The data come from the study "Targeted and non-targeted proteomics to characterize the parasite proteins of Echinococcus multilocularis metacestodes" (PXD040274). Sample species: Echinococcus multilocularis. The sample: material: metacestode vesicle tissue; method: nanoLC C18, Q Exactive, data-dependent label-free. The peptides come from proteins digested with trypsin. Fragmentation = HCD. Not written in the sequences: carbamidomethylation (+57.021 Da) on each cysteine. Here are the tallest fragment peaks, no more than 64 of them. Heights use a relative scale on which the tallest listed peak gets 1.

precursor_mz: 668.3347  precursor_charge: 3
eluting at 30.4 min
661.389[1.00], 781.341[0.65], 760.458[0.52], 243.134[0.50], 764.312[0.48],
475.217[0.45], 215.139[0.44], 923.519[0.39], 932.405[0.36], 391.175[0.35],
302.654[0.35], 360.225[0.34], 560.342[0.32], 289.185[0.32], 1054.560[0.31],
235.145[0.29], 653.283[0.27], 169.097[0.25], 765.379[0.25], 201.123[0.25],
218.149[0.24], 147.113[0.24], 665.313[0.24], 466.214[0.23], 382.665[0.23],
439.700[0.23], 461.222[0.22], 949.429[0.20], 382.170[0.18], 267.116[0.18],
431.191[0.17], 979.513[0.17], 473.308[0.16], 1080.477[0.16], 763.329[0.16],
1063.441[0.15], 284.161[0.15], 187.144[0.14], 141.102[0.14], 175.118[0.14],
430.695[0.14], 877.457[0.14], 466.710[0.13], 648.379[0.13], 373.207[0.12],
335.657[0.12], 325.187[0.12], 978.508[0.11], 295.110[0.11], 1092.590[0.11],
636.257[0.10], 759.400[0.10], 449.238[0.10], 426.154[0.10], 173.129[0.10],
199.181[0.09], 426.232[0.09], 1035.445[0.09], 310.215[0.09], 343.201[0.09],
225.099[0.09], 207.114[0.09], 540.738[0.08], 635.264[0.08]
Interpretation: QNIHCQPAMYVTSLAAAK (99%)
PTMs: only the fixed ones | Chemical formula: C86H139N25O26S2 | Theoretical neutral mass: 2001.9765 Da | Precursor mass error: +2.9 ppm | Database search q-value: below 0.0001 | Protein: Malonyl coenzyme A acyl carrier protein transacylase (EmuJ_000839400, A0A068Y7M9) | Protein positions: 107-124 | Residues whose order the peaks leave open: Q1-C5
Marked peaks: 141.102 -> int PA-CO, 147.113 -> y1, 169.097 -> int PA, 201.123 -> y2-NH3, 218.149 -> y2, 225.099 -> b2-H2O, 267.116 -> int MY-CO, 289.185 -> y3, 295.110 -> int MY, 343.201 -> y4-NH3, 360.225 -> y4, 373.207 -> int TSLA, 382.170 -> b6-H2O(2+), 382.665 -> b6-NH3(2+), 391.175 -> b6(2+), 426.154 -> int HCQ, 430.695 -> b7-H2O(2+), 431.191 -> b7-NH3(2+), 439.700 -> b7(2+), 466.214 -> b8-H2O(2+), 466.710 -> b8-NH3(2+), 473.308 -> y5, 475.217 -> b8(2+), 540.738 -> b9(2+), 560.342 -> y6, 635.264 -> b5-H2O, 636.257 -> b5-NH3, 653.283 -> b5, 661.389 -> y7, 760.458 -> y8, 763.329 -> b6-H2O, 764.312 -> b6-NH3, 781.341 -> b6, 923.519 -> y9, 932.405 -> b8-NH3, 949.429 -> b8, 1054.560 -> y10, 1063.441 -> b9-NH3, 1080.477 -> b9
Likely also present: LELTIVSEGSASK/2 at m/z 667.36, with 243.134 -> b2, 449.238 -> y5, 665.313 -> y7, 877.457 -> y9, 978.508 -> y10